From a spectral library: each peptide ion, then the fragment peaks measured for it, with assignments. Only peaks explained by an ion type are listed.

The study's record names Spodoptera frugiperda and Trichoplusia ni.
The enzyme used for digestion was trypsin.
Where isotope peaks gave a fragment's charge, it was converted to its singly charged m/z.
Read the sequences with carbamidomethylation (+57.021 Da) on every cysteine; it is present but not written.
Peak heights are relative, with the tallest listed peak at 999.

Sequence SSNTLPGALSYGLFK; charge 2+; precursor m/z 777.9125
    moz=120.0809; i=216; ann=imm F
    moz=129.1024; i=222; ann=y1-H2O
    moz=130.0863; i=86; ann=y1-NH3
    moz=136.0757; i=124; ann=imm Y
    moz=147.1127; i=163; ann=y1
    moz=155.0816; i=61; ann=PG internal
    moz=171.1127; i=84; ann=GL internal
    moz=175.0714; i=63; ann=b2
    moz=197.1281; i=53; ann=TL-H2O internal
    moz=198.0873; i=217; ann=NT-H2O internal
    moz=201.1235; i=77; ann=LS internal
    moz=215.1389; i=74; ann=TL internal
    moz=216.0978; i=153; ann=NT internal
    moz=226.1184; i=218; ann=PGA internal
    moz=289.1145; i=75; ann=b3
    moz=294.1811; i=119; ann=y2
    moz=339.2039; i=133; ann=LPGA internal
    moz=372.1507; i=544; ann=b4-H2O
    moz=390.1612; i=261; ann=b4
    moz=426.2360; i=47; ann=NTLP internal
    moz=464.2871; i=149; ann=y4
    moz=485.2351; i=182; ann=b5-H2O
    moz=627.3502; i=102; ann=y5
    moz=714.3810; i=169; ann=y6
    moz=827.4707; i=63; ann=y7
    moz=955.5260; i=91; ann=y9
    moz=1034.5667; i=48; ann=y10-H2O
    moz=1052.5760; i=999; ann=y10
Est. probability: 0.99

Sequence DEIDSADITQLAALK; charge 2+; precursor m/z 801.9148
    moz=129.1024; i=100; ann=y1-H2O
    moz=130.0865; i=84; ann=y1-NH3
    moz=147.1128; i=187; ann=y1
    moz=185.0556; i=51; ann=DS-H2O internal
    moz=185.1283; i=34; ann=LA internal
    moz=187.1441; i=58; ann=IT-CO internal
    moz=197.1284; i=48; ann=IT-H2O internal
    moz=201.1234; i=78; ann=ID-CO internal
    moz=203.0661; i=63; ann=DS internal
    moz=215.1388; i=73; ann=IT internal
    moz=217.0819; i=566; ann=a2
    moz=229.1180; i=122; ann=ID internal
    moz=230.1127; i=71; ann=TQ internal
    moz=242.1497; i=31; ann=QL internal
    moz=245.0768; i=999; ann=b2
    moz=256.0923; i=56; ann=DSA-H2O internal
    moz=256.1649; i=43; ann=LAA internal
    moz=260.1970; i=99; ann=y2
    moz=274.1024; i=61; ann=DSA internal
    moz=298.1405; i=43; ann=IDS-H2O internal
    moz=316.1504; i=54; ann=IDS internal
    moz=330.1653; i=73; ann=a3
    moz=331.2338; i=151; ann=y3
    moz=340.1498; i=43; ann=b3-H2O
    moz=343.1971; i=68; ann=ITQ internal
    moz=358.1610; i=77; ann=b3
    moz=389.1295; i=91; ann=DSAD internal
    moz=402.2712; i=195; ann=y4
    moz=414.2345; i=41; ann=TQLA internal
    moz=473.1882; i=32; ann=b4
    moz=515.3557; i=111; ann=y5
    moz=744.4612; i=204; ann=y7
    moz=857.5458; i=101; ann=y8
    moz=972.5743; i=174; ann=y9
    moz=1043.6094; i=87; ann=y10
    moz=1130.6420; i=147; ann=y11
    moz=1245.6686; i=207; ann=y12
Est. probability: 0.99

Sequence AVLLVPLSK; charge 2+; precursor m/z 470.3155
    moz=129.1023; i=51; ann=y1-H2O
    moz=130.0864; i=16; ann=y1-NH3
    moz=143.1178; i=825; ann=a2
    moz=147.1127; i=36; ann=y1
    moz=169.1333; i=16; ann=VP-CO internal
    moz=171.1127; i=424; ann=b2
    moz=183.1490; i=76; ann=PL-CO internal
    moz=185.1648; i=61; ann=VL-CO internal
    moz=197.1283; i=37; ann=VP internal
    moz=199.1803; i=186; ann=LL-CO internal
    moz=201.1233; i=12; ann=LS internal
    moz=211.1439; i=88; ann=PL internal
    moz=213.1595; i=38; ann=VL internal
    moz=216.1341; i=66; ann=y2-H2O
    moz=227.1752; i=200; ann=LL internal
    moz=234.1446; i=297; ann=y2
    moz=280.1657; i=17; ann=PLS-H2O internal
    moz=284.1965; i=121; ann=b3
    moz=298.1760; i=119; ann=PLS internal
    moz=310.2120; i=35; ann=LVP internal
    moz=326.2436; i=30; ann=VLL internal
    moz=347.2283; i=54; ann=y3
    moz=423.2961; i=14; ann=LLVP internal
    moz=426.2706; i=70; ann=y4-H2O
    moz=444.2814; i=999; ann=y4
    moz=525.3406; i=41; ann=y5-H2O
    moz=543.3499; i=289; ann=y5
    moz=656.4278; i=179; ann=y6
    moz=769.5163; i=156; ann=y7
Est. probability: 0.99

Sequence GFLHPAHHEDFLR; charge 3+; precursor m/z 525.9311
    moz=110.0716; i=999; ann=imm H
    moz=120.0810; i=962; ann=imm F
    moz=141.1023; i=60; ann=PA-CO internal
    moz=158.0923; i=47; ann=y1-NH3
    moz=169.0973; i=48; ann=PA internal
    moz=175.1190; i=294; ann=y1
    moz=177.1023; i=226; ann=a2
    moz=205.0972; i=80; ann=b2
    moz=209.1038; i=52; ann=AH internal
    moz=223.1554; i=63; ann=LH-CO internal
    moz=235.1199; i=67; ann=HP internal
    moz=251.1502; i=108; ann=LH internal
    moz=267.1108; i=37; ann=HE internal
    moz=275.1252; i=46; ann=HH internal
    moz=306.1564; i=70; ann=HPA internal
    moz=435.2725; i=135; ann=y3
    moz=455.2402; i=45; ann=b4
    moz=550.2990; i=88; ann=y4
    moz=679.3411; i=178; ann=y5
    moz=816.4000; i=422; ann=y6
    moz=953.4597; i=270; ann=y7
    moz=1024.4919; i=114; ann=y8
    moz=1121.5485; i=307; ann=y9
    moz=1240.5957; i=50; ann=y10-H2O
Est. probability: 0.99